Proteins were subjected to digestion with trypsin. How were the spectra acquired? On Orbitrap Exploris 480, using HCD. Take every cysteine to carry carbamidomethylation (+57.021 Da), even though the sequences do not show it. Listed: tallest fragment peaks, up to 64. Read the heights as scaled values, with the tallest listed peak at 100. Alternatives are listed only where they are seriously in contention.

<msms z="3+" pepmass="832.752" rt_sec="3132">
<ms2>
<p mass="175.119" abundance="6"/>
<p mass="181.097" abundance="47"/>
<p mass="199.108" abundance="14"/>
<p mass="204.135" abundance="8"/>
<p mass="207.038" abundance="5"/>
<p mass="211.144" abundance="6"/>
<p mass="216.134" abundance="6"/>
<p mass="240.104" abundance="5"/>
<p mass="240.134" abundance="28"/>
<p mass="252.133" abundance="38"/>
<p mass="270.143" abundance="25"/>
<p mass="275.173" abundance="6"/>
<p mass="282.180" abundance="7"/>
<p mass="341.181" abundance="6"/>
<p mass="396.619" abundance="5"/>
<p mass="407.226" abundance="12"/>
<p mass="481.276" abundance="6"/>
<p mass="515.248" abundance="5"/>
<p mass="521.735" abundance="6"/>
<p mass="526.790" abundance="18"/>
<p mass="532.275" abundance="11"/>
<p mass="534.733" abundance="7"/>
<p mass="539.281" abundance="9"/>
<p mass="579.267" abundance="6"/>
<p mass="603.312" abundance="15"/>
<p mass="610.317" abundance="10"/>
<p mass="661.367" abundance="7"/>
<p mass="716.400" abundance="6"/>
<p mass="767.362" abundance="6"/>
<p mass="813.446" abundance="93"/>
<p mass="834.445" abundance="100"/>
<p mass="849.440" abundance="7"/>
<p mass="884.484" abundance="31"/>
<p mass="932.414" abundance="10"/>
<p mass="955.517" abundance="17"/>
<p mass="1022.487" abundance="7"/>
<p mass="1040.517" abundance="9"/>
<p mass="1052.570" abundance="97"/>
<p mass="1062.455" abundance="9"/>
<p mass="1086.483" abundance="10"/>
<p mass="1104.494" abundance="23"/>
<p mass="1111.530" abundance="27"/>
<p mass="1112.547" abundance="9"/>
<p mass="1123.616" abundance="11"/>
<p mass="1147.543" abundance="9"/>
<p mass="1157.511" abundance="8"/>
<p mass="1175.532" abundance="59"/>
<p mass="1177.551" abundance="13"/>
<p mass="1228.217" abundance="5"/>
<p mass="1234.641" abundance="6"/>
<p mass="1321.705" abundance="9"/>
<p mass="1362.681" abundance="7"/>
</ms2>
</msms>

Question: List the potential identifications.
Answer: LSSATSHM(ox)TTAAPTAPAAPLAQEAGK, 99%

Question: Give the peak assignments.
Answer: 1052.570 y11 | 813.446 y8 | 1175.532 b12 | 181.097 int(PT-H2O) | 884.484 y9 | 240.134 int(AAP) | 1111.530 b23^2 | 270.143 b3-H2O | 1104.494 b11 | 526.790 y11^2 | 955.517 y10 | 603.312 y6 | 199.108 int(PT) | 407.226 y8^2 | 1123.616 y12 | 532.275 y5 | 610.317 int(PLAQEA) | 1086.483 b11-H2O | 932.414 b9 | 1321.705 y14 | 539.281 int(PLAQE) | 1147.543 a12 | 1157.511 b12-H2O | 204.135 y2 | 282.180 int(APL) | 661.367 y14^2 | 579.267 b12-H2O^2 | 211.144 int(PL) | 341.181 b4-H2O | 716.400 y7 | 275.173 y3 | 515.248 y5-NH3

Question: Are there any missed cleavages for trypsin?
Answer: Zero.

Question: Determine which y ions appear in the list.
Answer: y2, y3, y5, y6, y7, y8, y9, y10, y11, y12 and y14.

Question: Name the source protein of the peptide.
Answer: Transcriptional regulator HxlR family (Rmet_4546, Q1LEL5), residues 166 to 191.

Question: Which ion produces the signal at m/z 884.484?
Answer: The peak at m/z 884.484 is the ion y9, which here means the last 9 residues (APLAQEAGK), charge 1+.